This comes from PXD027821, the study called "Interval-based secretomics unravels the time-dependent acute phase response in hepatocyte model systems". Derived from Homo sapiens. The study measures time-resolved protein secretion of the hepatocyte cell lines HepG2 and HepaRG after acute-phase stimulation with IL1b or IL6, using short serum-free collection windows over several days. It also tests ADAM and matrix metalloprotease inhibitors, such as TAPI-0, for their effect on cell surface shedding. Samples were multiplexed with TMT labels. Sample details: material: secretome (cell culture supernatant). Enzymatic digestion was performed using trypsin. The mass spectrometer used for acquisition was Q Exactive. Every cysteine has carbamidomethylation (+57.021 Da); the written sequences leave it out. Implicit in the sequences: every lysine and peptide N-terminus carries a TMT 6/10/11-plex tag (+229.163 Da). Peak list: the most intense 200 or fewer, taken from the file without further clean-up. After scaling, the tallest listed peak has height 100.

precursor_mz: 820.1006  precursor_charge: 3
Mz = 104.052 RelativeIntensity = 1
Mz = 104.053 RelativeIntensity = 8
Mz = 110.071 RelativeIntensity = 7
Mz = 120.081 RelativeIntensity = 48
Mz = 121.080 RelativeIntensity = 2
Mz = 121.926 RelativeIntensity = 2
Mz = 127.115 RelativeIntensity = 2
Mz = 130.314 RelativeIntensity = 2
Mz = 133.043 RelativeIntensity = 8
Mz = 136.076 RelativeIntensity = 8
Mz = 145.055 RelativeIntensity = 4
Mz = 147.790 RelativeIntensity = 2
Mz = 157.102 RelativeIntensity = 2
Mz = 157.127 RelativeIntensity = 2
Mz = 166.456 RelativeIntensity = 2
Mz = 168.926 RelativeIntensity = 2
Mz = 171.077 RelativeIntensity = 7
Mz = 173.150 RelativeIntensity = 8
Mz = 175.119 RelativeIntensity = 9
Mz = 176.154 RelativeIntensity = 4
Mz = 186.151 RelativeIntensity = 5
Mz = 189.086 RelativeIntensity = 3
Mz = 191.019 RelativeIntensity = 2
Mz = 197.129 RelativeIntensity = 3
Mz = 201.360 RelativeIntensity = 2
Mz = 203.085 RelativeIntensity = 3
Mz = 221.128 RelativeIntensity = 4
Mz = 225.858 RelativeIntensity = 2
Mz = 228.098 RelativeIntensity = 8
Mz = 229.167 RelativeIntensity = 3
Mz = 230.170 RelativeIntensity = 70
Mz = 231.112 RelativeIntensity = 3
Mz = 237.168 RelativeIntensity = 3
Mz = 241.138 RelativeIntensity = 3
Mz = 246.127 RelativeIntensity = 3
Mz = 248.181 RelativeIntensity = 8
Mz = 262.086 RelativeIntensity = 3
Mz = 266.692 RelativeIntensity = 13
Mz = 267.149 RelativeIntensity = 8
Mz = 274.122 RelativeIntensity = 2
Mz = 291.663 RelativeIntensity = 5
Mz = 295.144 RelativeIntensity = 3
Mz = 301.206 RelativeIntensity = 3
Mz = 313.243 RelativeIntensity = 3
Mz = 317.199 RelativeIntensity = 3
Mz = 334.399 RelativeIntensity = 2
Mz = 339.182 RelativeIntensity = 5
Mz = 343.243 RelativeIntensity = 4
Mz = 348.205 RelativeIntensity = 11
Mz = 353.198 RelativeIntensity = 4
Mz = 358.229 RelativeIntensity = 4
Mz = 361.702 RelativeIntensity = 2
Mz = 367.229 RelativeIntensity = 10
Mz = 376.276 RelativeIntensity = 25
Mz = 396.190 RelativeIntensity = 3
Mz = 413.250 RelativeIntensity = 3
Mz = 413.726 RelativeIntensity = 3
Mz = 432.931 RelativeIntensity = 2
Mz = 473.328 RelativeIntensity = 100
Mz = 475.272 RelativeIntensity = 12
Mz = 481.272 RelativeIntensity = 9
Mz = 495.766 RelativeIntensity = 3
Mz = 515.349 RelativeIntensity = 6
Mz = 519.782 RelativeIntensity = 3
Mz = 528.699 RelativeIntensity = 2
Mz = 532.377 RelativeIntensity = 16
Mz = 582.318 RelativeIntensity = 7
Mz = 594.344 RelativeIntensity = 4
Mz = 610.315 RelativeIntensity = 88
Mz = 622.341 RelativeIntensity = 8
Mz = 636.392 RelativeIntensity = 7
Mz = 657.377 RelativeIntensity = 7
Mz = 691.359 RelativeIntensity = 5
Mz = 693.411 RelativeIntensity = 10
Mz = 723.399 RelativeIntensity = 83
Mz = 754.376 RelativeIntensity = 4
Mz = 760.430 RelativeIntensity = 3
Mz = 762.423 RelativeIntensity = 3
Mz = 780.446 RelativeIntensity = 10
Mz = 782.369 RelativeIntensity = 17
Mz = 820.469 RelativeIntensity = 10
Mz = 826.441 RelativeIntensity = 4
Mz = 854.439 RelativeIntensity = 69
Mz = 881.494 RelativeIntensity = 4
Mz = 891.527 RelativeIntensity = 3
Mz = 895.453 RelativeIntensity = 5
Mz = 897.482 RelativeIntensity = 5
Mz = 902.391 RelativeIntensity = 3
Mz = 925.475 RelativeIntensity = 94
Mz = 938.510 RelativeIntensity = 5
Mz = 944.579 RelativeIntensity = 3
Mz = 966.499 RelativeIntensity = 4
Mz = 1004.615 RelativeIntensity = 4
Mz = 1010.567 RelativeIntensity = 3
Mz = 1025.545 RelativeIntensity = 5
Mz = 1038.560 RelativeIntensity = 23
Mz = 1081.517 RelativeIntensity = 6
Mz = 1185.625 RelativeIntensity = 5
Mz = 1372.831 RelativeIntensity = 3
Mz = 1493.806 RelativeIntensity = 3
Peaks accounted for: 376.276 y1 +K | 473.328 y2 +P | 237.168 y2^2 | 636.392 y3 +Y | 693.411 y4 +G | 780.446 y5 +S | 881.494 y6 +T | 938.510 y7 +G | 1025.545 y8 +S | 367.229 b1 +H | 481.272 b2 +N | 241.138 b2^2 | 610.315 b3 +E | 723.399 b4 +I | 854.439 b5 +M | 925.475 b6 +A | 1038.560 b7 +I | 519.782 b7^2 | 1185.625 b8 +F | 353.198 b4-H2O^2 | 582.318 a3 | 826.441 a5 | 897.482 a6 | 1010.567 a7 | 171.077 int TS-H2O | 189.086 int TS | 203.085 int MA | 267.149 int FF-CO | 295.144 int FF | 396.190 int FFT | 104.053 imm. M | 110.071 imm. H | 120.081 imm. F | 136.076 imm. Y | 230.170 tag ion
Potential peptides:
1) HNEIMAIFFTSGTSGYPK (prob. 0.99)
Formula: C107[13C]8H174N24[15N]2O31S | Mass error: +1.3 ppm | Cleavages seen: 16 of 17 | Order not shown by the fragments: F9-T10